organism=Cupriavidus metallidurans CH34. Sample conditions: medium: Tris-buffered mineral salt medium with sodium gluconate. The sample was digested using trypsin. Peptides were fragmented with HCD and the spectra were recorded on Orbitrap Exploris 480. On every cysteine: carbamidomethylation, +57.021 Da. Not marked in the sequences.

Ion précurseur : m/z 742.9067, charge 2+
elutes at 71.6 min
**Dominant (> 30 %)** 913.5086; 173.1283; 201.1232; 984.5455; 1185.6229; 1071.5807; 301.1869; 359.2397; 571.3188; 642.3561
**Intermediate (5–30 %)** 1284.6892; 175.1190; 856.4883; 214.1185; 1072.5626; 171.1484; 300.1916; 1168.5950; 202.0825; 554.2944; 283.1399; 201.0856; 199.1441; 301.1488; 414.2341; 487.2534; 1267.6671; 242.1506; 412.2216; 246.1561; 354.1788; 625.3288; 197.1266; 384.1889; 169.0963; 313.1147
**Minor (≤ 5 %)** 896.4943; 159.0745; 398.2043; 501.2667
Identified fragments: 175.1190 = y1, 246.1561 = y2, 359.2397 = y3, 571.3188 = y5, 642.3561 = y6, 856.4883 = y8, 913.5086 = y9, 984.5455 = y10, 1071.5807 = y11, 1185.6229 = y12, 1284.6892 = y13, 201.1232 = b2, 300.1916 = b3, 414.2341 = b4, 501.2667 = b5, 625.3288 = y6-NH3, 1168.5950 = y12-NH3, 1267.6671 = y13-NH3, 554.2944 = b6-H2O, 173.1283 = a2, 159.0745 = SA internal, 169.0963 = AP internal, 171.1484 = VV-CO internal, 199.1441 = VV internal, 202.0825 = NS internal, 214.1185 = VN internal, 242.1506 = AGL internal, 283.1399 = VNS-H2O internal, 301.1488 = VNS internal
Likeliest peptide: TVVNSAGLTAPDLAR (prob. 99%)
PTMs: none
Chemical formula: C63H109N19O22
Precursor mass error: -0.4 ppm
Bonds covered: 11 of 14
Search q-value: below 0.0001
Organism: Cupriavidus metallidurans
Neutral mass: 1483.799 Da
Residues whose order the peaks leave open: T1-V2, L8-T9, P11-D12